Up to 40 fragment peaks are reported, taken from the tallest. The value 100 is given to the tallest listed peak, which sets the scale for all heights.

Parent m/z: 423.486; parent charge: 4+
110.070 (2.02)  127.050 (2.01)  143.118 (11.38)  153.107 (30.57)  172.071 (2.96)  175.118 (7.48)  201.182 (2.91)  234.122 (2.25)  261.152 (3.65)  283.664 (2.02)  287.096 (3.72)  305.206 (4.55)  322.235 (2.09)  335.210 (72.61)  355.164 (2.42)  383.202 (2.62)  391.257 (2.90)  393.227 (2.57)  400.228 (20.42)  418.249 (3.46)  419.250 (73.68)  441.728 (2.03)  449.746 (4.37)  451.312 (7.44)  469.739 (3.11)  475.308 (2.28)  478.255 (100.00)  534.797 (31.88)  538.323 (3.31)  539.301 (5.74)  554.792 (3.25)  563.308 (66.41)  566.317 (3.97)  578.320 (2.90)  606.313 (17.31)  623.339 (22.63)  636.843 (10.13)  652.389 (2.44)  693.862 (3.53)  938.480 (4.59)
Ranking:
#1 (itraq8)-NFGIGNDIRPAGR | confident, 99%
Modified residues: an iTRAQ 8-plex tag on the N-terminus
Calculated mass: 1689.9218 Da
Matched intensity: 84%
Backbone bonds with an ion: 8 of 12
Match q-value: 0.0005
Explained peaks:
- internal GN, 172.071
- y1, 175.118
- internal GND, 287.096
- y6 2+, 335.210
- y4-NH3, 383.202
- a1, 391.257
- y4, 400.228
- b1, 419.250
- y8 2+, 449.746
- y9-NH3 2+, 469.739
- y9 2+, 478.255
- y10 2+, 534.797
- a2, 538.323
- y5-NH3, 539.301
- y11-NH3 2+, 554.792
- y11 2+, 563.308
- b2, 566.317
- b3-NH3, 606.313
- b3, 623.339
- y12 2+, 636.843
- y6-NH3, 652.389
- y9-NH3, 938.480

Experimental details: The sample was taken from Phaeodactylum tricornutum. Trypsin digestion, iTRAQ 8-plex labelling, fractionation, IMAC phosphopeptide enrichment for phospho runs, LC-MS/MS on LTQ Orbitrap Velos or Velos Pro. Experimental condition: material: cells. Protein digestion was performed with trypsin. Analysis was carried out on LTQ Orbitrap Velos.